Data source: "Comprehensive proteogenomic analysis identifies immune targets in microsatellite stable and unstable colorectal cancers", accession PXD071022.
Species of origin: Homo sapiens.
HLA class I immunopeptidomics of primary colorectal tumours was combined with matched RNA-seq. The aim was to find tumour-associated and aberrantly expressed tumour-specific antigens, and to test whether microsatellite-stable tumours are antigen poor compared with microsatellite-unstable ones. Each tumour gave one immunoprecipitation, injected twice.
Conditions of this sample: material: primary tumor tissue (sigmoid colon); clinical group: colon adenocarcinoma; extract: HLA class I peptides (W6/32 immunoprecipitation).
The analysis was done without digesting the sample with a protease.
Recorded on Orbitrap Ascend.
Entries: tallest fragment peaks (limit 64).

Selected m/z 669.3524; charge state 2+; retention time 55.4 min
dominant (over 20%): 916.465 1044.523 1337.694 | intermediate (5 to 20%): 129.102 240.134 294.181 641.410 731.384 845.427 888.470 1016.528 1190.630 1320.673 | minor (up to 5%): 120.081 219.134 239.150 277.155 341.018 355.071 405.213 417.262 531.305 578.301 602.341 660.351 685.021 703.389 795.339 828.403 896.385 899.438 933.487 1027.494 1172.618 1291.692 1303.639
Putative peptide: RFLNAENAQKF
Match confidence: 99%
Modified residues: none
Elemental formula: C60H92N18O17
Bonds covered: 8 of 10
Measured neutral mass: 1336.690 Da
Residues the ladder does not order: R1-L3
Annotated peaks: 120.08: imm. F; 277.16: y2-NH3; 294.18: y2; 405.21: y3-NH3; 417.26: b3; 531.31: b4; 578.30: b10-NH3++; 602.34: b5; 660.35: precursor-H2O++; 703.39: a6; 731.38: b6; 828.40: b7-NH3; 845.43: b7; 888.47: a8; 899.44: b8-NH3; 916.47: b8; 1016.53: a9; 1027.49: b9-NH3; 1044.52: b9; 1172.62: b10; 1337.69: precursor